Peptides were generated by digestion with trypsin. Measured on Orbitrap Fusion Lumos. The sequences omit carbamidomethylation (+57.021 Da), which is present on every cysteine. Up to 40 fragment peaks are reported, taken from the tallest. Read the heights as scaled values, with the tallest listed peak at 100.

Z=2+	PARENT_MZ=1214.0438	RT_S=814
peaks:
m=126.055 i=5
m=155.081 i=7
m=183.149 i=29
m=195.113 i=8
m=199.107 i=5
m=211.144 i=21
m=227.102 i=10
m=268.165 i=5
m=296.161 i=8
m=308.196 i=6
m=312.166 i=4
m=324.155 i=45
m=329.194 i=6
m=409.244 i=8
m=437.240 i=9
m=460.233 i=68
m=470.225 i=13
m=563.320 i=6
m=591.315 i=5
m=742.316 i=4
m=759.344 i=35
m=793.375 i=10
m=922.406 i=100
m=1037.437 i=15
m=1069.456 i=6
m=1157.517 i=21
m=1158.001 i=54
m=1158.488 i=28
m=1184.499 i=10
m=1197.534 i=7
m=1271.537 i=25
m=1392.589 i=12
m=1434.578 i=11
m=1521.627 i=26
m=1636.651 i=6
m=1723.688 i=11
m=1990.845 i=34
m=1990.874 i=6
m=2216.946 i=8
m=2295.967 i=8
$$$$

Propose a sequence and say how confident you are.
LPPEPGLSDSYSFDYPSDMGPR
How sure: 0.99

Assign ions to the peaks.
{"y8": 922.406, "y4": 460.233, "internal-PPE": 324.155, "y7": 759.344, "y18": 1990.845, "a2": 183.149, "y13": 1521.627, "y11": 1271.537, "b2": 211.144, "y9": 1037.437, "internal-PGLSD": 470.225, "y15": 1723.688, "y12": 1434.578, "internal-PE": 227.102, "y10": 1184.499, "b4": 437.240, "internal-PP": 195.113, "y21-H2O": 2295.967, "a4": 409.244, "y20": 2216.946, "internal-PG": 155.081, "y14": 1636.651, "y3": 329.194, "a6": 563.320, "b3": 308.196, "internal-PE-CO": 199.107, "internal-PGL": 268.165, "b6": 591.315, "y3-NH3": 312.166, "y7-NH3": 742.316}

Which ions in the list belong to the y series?
y3, y4, y7, y8, y9, y10, y11, y12, y13, y14, y15, y18 and y20.

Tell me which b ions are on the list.
b2, b3, b4 and b6.

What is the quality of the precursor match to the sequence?
Since the calculated m/z is 1214.0441, the error works out to -0.2 ppm.